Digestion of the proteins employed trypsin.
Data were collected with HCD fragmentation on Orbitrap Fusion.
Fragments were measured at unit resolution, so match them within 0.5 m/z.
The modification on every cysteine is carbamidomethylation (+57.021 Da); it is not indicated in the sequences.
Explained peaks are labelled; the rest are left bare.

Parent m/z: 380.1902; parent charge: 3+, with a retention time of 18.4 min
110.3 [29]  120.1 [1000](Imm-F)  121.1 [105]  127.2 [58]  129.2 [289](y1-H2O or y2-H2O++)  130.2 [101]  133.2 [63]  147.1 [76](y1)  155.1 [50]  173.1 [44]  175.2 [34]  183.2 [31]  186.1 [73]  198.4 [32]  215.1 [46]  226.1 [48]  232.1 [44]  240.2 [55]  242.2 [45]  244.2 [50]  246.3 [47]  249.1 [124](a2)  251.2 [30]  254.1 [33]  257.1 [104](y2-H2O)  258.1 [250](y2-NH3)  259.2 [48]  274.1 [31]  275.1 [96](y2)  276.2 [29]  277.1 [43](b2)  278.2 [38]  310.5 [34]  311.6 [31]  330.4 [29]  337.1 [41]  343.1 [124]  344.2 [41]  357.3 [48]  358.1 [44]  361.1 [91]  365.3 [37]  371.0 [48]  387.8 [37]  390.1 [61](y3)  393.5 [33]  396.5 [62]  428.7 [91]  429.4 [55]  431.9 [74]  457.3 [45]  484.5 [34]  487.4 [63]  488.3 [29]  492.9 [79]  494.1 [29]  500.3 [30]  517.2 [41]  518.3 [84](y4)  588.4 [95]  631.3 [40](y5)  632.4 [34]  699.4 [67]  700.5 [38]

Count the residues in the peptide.
9 amino acid residues.

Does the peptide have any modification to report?
The answer is no.

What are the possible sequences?
FEACLKDQK (confidence 0.99)